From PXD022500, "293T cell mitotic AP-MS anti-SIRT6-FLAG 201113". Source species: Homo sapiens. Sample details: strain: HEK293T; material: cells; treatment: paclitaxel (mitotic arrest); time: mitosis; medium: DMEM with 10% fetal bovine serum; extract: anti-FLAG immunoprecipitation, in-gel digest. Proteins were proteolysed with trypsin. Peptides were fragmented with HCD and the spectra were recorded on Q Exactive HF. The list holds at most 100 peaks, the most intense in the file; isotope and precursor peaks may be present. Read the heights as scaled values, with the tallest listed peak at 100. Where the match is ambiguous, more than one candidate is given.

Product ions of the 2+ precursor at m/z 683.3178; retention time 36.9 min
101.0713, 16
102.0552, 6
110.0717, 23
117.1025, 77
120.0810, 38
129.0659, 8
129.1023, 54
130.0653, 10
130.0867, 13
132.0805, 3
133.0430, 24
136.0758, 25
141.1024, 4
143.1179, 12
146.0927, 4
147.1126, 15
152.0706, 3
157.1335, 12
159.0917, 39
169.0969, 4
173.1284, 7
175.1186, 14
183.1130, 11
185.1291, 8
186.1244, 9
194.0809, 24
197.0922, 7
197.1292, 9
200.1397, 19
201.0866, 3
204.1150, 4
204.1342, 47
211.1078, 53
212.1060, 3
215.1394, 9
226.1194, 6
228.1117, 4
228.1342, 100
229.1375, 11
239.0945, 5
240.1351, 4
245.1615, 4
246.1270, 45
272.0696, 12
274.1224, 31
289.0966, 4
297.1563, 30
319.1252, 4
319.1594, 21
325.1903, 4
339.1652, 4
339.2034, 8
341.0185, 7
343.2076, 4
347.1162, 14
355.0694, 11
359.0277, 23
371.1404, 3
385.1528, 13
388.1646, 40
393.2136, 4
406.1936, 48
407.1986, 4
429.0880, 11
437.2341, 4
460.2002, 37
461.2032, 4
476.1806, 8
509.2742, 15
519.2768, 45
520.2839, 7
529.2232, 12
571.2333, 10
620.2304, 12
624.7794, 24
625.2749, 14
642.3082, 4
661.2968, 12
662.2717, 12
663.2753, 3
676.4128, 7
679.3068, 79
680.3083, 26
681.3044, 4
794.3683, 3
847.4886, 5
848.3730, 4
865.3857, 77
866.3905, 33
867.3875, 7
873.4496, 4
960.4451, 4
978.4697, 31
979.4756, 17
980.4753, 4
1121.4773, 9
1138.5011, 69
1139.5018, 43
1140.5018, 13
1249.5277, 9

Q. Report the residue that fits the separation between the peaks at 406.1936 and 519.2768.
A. That is a gap of 113.0832, so it matches leucine or isoleucine (L/I) (residue mass 113.0841).

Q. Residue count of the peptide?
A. Peptide length = 11 residues.

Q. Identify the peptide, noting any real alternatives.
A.
1. VQC(cam)LWC(cam)LSDGK 0.99

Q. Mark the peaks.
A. 101.0713 -> immonium Q | 129.1023 -> y1-H2O | 130.0867 -> y1-NH3 | 133.0430 -> immonium C(cam) | 147.1126 -> y1 | 159.0917 -> immonium W | 186.1244 -> y2-H2O | 200.1397 -> a2 | 204.1342 -> y2 | 211.1078 -> b2-NH3 | 228.1342 -> b2 | 229.1375 -> b2 isotope | 246.1270 -> internal C(cam)L-CO | 274.1224 -> internal C(cam)L | 289.0966 -> internal QC(cam) | 319.1594 -> y3 | 347.1162 -> internal WC(cam) | 371.1404 -> b3-NH3 | 388.1646 -> b3 | 406.1936 -> y4 | 407.1986 -> y4 isotope | 460.2002 -> internal C(cam)LW | 461.2032 -> internal C(cam)LW isotope | 476.1806 -> internal C(cam)LSD | 519.2768 -> y5 | 520.2839 -> y5 isotope | 620.2304 -> internal C(cam)LWC(cam) | 624.7794 -> y10-H2O^2 | 661.2968 -> y6-H2O | 679.3068 -> y6 | 680.3083 -> y6 isotope | 865.3857 -> y7 | 866.3905 -> y7 isotope | 867.3875 -> y7 2nd isotope | 960.4451 -> b7 | 978.4697 -> y8 | 979.4756 -> y8 isotope | 980.4753 -> y8 2nd isotope | 1121.4773 -> y9-NH3 | 1138.5011 -> y9 | 1139.5018 -> y9 isotope | 1140.5018 -> y9 2nd isotope | 1249.5277 -> y10-NH3

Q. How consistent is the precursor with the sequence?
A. The calculated m/z is 683.3181, so the error is -0.5 ppm.

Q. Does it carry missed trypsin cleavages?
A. The peptide contains none.

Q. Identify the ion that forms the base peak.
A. m/z 228.1342 corresponds to b2, i.e. the first 2 residues (VQ), charge 1+.

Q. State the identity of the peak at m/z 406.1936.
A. The signal at m/z 406.1936 corresponds to y4, namely the last 4 residues (SDGK), charge 1+.